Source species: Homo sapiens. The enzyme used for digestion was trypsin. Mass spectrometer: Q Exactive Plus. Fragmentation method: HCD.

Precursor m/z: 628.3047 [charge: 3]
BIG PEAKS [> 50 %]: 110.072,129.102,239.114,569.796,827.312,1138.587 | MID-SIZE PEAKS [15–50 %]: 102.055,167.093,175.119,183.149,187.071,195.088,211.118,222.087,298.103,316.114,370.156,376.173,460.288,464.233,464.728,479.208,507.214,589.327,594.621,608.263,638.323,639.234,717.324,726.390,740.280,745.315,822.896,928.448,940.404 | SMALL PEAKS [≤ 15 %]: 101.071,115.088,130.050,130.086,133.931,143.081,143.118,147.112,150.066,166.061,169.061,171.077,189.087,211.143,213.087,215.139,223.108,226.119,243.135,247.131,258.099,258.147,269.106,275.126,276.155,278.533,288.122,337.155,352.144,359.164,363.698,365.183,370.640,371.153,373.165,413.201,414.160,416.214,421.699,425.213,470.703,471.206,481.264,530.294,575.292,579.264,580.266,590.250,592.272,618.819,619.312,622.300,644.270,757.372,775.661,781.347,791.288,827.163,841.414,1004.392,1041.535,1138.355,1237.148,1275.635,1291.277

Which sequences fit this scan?
THMTHHPISDHEATLR
Posterior probability: 99%
Lower-ranked matches: none in contention

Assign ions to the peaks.
y1 = 175.119 | y4 = 460.288 | y5 = 589.327 | y6 = 726.390 | y6^2 = 363.698 | y7 = 841.414 | y8 = 928.448 | y8^2 = 464.728 | y9 = 1041.535 | y10 = 1138.587 | y10^2 = 569.796 | y11 = 1275.635 | y11^2 = 638.323 | y13^2 = 757.372 | y14^2 = 822.896 | y15^3 = 594.621 | b2 = 239.114 | b3 = 370.156 | b4 = 471.206 | b5 = 608.263 | b6 = 745.315 | b6^2 = 373.165 | b10^2 = 579.264 | b3-H2O = 352.144 | b5-H2O = 590.250 | a2 = 211.118 | a5 = 580.266 | a6 = 717.324 | parent-H2O^3 = 622.300 | internal PI-CO = 183.149 | internal PI = 211.143 | internal TL = 215.139 | internal HH-CO = 247.131 | internal HM = 269.106 | internal HH = 275.126 | internal THH = 376.173 | internal PISD = 413.201 | internal HMTH = 507.214 | E immonium = 102.055 | H immonium = 110.072